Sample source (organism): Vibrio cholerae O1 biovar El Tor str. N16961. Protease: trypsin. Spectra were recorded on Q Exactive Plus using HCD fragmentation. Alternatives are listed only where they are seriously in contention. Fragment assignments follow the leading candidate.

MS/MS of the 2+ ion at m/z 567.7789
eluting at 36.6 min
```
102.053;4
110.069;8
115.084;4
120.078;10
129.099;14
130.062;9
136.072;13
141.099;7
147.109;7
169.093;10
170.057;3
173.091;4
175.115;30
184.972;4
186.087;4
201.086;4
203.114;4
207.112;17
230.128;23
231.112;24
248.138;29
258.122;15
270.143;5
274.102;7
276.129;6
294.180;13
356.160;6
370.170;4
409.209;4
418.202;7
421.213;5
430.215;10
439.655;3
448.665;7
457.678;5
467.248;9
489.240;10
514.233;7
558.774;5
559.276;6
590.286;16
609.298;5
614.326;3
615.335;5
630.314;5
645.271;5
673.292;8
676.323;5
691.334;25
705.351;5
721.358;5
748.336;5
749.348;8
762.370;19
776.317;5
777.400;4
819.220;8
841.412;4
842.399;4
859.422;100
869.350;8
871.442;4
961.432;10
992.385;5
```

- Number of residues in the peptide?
  The peptide is 11 residues long.

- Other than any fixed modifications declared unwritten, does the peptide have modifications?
  No, there is none to report.

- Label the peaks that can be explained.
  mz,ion
175.115,y1 +R
418.202,y4 +AGD
489.240,y5 +A
590.286,y6 +T
691.334,y7 +T
762.370,y8 +A
859.422,y9 +P
430.215,y9++
276.129,b2 +QF
841.412,y9-H2O
842.399,y9-NH3
421.213,y9-H2O++
258.122,b2-H2O
356.160,b3-NH3
248.138,a2
558.774,parent-H2O++
173.091,internal AT
270.143,internal PAT
120.078,imm. F
559.276,parent-H2O++ M+1

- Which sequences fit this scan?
    QFPATTAAGDR (very high, 99%)

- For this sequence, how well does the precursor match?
  From the calculated m/z, 567.7805, an error of -2.9 ppm follows.